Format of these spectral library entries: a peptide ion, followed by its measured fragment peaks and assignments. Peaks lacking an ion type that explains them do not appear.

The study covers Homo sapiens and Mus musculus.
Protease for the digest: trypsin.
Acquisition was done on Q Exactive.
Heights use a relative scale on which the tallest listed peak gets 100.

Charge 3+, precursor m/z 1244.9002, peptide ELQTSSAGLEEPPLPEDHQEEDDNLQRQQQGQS
BEGIN PEAKS
m/z 1294.588 intensiteit 100 y22²⁺
m/z 1140.988 intensiteit 33 y19²⁺
m/z 1508.678 intensiteit 24 y26²⁺
m/z 1286.077 intensiteit 18 y22-NH3²⁺
m/z 353.181 intensiteit 13 b3-H2O
m/z 1186.589 intensiteit 13 y10
m/z 1350.099 intensiteit 12 y23-H2O²⁺
m/z 1423.626 intensiteit 12 y24²⁺
m/z 1631.237 intensiteit 11 y29²⁺
m/z 649.316 intensiteit 11 int PPLPED
m/z 1587.715 intensiteit 10 y28²⁺
m/z 454.227 intensiteit 10 b4-H2O
m/z 1285.594 intensiteit 10 y22-H2O²⁺
m/z 371.191 intensiteit 9 b3
m/z 1301.622 intensiteit 9 y11
m/z 1939.837 intensiteit 8 y16
m/z 1359.112 intensiteit 8 y23²⁺
m/z 1681.757 intensiteit 8 y30²⁺
m/z 756.358 intensiteit 7 b8-H2O
m/z 1132.476 intensiteit 7 y19-NH3²⁺
m/z 1414.614 intensiteit 7 y24-H2O²⁺
m/z 831.401 intensiteit 6 y7
m/z 628.292 intensiteit 6 b6-H2O
m/z 472.238 intensiteit 5 b4
m/z 1480.164 intensiteit 5 y25²⁺
m/z 1579.205 intensiteit 5 y28-NH3²⁺
m/z 887.447 intensiteit 5 b9
m/z 541.261 intensiteit 5 b5-H2O
m/z 959.465 intensiteit 5 y8
m/z 774.359 intensiteit 5 b8
m/z 1416.647 intensiteit 4 y12
m/z 1622.723 intensiteit 4 y29-NH3²⁺
m/z 970.428 intensiteit 4 y16²⁺
m/z 1145.525 intensiteit 4 b11
m/z 699.330 intensiteit 4 b7-H2O
m/z 308.196 intensiteit 4 int PPL
m/z 1535.694 intensiteit 4 y27-NH3²⁺
m/z 1499.662 intensiteit 4 y26-H2O²⁺
m/z 1674.727 intensiteit 4 y14
m/z 757.343 intensiteit 3 b8-NH3
m/z 1197.528 intensiteit 3 y20²⁺
m/z 1127.522 intensiteit 3 b11-H2O
m/z 646.300 intensiteit 3 b6
m/z 1169.557 intensiteit 3 y10-NH3
m/z 1016.490 intensiteit 3 b10
END PEAKS
Probability: 99%

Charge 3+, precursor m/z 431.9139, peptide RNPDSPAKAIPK
BEGIN PEAKS
m/z 129.102 intensiteit 100 y1-H2O
m/z 244.164 intensiteit 33 y2
m/z 147.112 intensiteit 31 y1
m/z 483.229 intensiteit 25 b4
m/z 570.264 intensiteit 21 b5
m/z 469.248 intensiteit 16 b9²⁺
m/z 738.353 intensiteit 15 b7
m/z 130.086 intensiteit 14 y1-NH3
m/z 271.151 intensiteit 12 b2
m/z 226.154 intensiteit 10 y2-H2O
m/z 560.315 intensiteit 8 y11-H2O²⁺
m/z 426.239 intensiteit 8 prec-NH3³⁺
m/z 433.727 intensiteit 6 b8²⁺
m/z 460.244 intensiteit 6 b9-H2O²⁺
END PEAKS
Probability: 99%

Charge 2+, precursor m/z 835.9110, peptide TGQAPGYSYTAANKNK
BEGIN PEAKS
m/z 1313.649 intensiteit 100 y12
m/z 287.135 intensiteit 79 b3
m/z 657.327 intensiteit 64 y12²⁺
m/z 358.171 intensiteit 35 b4
m/z 996.511 intensiteit 20 y9
m/z 692.846 intensiteit 19 y13²⁺
m/z 1384.689 intensiteit 12 y13
m/z 1216.598 intensiteit 12 y11
m/z 1296.621 intensiteit 11 y12-NH3
m/z 261.155 intensiteit 10 y2
m/z 159.076 intensiteit 10 b2
m/z 909.483 intensiteit 9 y8
m/z 746.419 intensiteit 9 y7
m/z 645.366 intensiteit 9 y6
m/z 503.293 intensiteit 9 y4
m/z 648.816 intensiteit 8 y12-NH3²⁺
m/z 574.329 intensiteit 8 y5
m/z 1159.573 intensiteit 6 y10
m/z 330.177 intensiteit 6 a4
m/z 648.319 intensiteit 6 y12-H2O²⁺
m/z 318.144 intensiteit 6 int PGY
m/z 186.087 intensiteit 6 int GQ
m/z 1295.631 intensiteit 5 y12-H2O
m/z 155.081 intensiteit 5 int PG
m/z 340.161 intensiteit 5 b4-H2O
m/z 129.102 intensiteit 5 y1-H2O
m/z 675.313 intensiteit 5 b7
m/z 405.177 intensiteit 5 int PGYS
m/z 172.108 intensiteit 5 int QA-CO
m/z 259.139 intensiteit 5 a3
m/z 200.103 intensiteit 5 int QA
m/z 269.123 intensiteit 4 b3-H2O
m/z 608.800 intensiteit 4 y11²⁺
m/z 257.124 intensiteit 4 int GQA
m/z 925.406 intensiteit 4 b9
m/z 341.146 intensiteit 4 b4-NH3
m/z 226.119 intensiteit 4 int APG
m/z 748.367 intensiteit 4 y14-NH3²⁺
m/z 684.338 intensiteit 3 y13-NH3²⁺
m/z 136.076 intensiteit 3 Y immonium
m/z 827.400 intensiteit 3 prec-NH3²⁺
m/z 1168.529 intensiteit 3 b12
m/z 785.387 intensiteit 3 y15²⁺
m/z 243.145 intensiteit 3 y2-H2O
m/z 486.268 intensiteit 2 y4-NH3
m/z 173.092 intensiteit 2 int TA
m/z 747.872 intensiteit 2 y14-H2O²⁺
m/z 389.250 intensiteit 2 y3
m/z 979.477 intensiteit 2 y9-NH3
END PEAKS
Probability: 99%

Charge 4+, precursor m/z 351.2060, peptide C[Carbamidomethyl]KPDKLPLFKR
BEGIN PEAKS
m/z 120.081 intensiteit 100 F immonium
m/z 330.713 intensiteit 88 y5²⁺
m/z 450.281 intensiteit 71 y3
m/z 175.119 intensiteit 57 y1
m/z 303.214 intensiteit 45 y2
m/z 660.417 intensiteit 44 y5
m/z 563.367 intensiteit 43 y4
m/z 369.157 intensiteit 26 b3-NH3
m/z 272.105 intensiteit 23 b2-NH3
m/z 341.182 intensiteit 22 int KPD
m/z 271.121 intensiteit 18 b2-H2O
m/z 371.896 intensiteit 17 y9³⁺
m/z 289.132 intensiteit 16 b2
m/z 362.694 intensiteit 16 b6-H2O²⁺
m/z 387.255 intensiteit 15 y6²⁺
m/z 133.043 intensiteit 15 a1
m/z 371.699 intensiteit 12 b6²⁺
m/z 286.187 intensiteit 11 y2-NH3
m/z 454.265 intensiteit 11 int PDKL
m/z 129.112 intensiteit 11 R immonium
m/z 414.593 intensiteit 10 y10³⁺
END PEAKS
Probability: 99%

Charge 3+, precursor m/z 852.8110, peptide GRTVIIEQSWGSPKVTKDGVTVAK
BEGIN PEAKS
m/z 847.133 intensiteit 100 prec-NH3³⁺
m/z 846.804 intensiteit 43 prec-H2O³⁺
m/z 1314.675 intensiteit 34 b12
m/z 621.871 intensiteit 24 y12²⁺
m/z 901.482 intensiteit 23 y9-NH3
m/z 984.542 intensiteit 23 b9
m/z 218.149 intensiteit 20 y2
m/z 1242.735 intensiteit 19 y12
m/z 1170.635 intensiteit 17 b10
m/z 201.123 intensiteit 16 y2-NH3
m/z 640.414 intensiteit 15 b6
m/z 897.516 intensiteit 15 b8
m/z 769.463 intensiteit 15 b7
m/z 819.957 intensiteit 14 b15²⁺
m/z 918.526 intensiteit 13 y9
m/z 574.356 intensiteit 12 y6
m/z 418.266 intensiteit 11 y4
m/z 1017.600 intensiteit 11 y10
m/z 527.326 intensiteit 10 b5
m/z 992.036 intensiteit 10 b18²⁺
END PEAKS
Probability: 99%